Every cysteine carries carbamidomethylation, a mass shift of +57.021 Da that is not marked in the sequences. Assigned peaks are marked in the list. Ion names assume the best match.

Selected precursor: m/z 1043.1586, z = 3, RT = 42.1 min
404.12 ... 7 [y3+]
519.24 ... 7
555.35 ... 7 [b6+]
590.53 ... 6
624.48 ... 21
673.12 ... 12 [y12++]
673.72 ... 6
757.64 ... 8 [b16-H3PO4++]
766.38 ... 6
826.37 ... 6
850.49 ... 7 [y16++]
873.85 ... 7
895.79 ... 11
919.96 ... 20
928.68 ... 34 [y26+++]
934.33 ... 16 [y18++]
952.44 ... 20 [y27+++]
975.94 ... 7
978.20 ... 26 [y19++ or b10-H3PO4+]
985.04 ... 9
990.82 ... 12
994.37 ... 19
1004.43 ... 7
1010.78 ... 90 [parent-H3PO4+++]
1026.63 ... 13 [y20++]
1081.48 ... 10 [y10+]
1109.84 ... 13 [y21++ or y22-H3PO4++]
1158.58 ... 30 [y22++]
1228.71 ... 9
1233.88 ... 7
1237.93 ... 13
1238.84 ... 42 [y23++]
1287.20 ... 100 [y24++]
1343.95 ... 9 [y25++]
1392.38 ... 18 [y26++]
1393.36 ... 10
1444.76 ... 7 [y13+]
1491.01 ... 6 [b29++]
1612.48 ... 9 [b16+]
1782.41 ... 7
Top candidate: VSSAPIPCPS[Phospho]PSPAPSAVPS[Phospho]PPKNVAAEQK
Reliability: 0.90
Not ruled out: VSSAPIPCPSPS[Phospho]PAPSAVPS[Phospho]PPKNVAAEQK 0.10
The doubt is over which residue is modified.
Calculated monoisotopic mass: 3126.4498 Da; Mass error: +1.3 ppm; Taxon: Mus musculus; Stretches of unproven order: V1-S3, P9-S10, P11-S12, P13-A14, P15-S16, P19-S20, P21-A27, E28-Q29

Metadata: Biological source: Mus musculus. Recorded for this sample: run type: fraction series; material: testis; extract: phosphopeptides, SCX-IMAC enrichment; fraction: 4. Peptides were generated by digestion with trypsin. Tandem mass spectra were obtained on LTQ Orbitrap by means of CID fragmentation. MS2 resolution: low (0.5 m/z tolerance).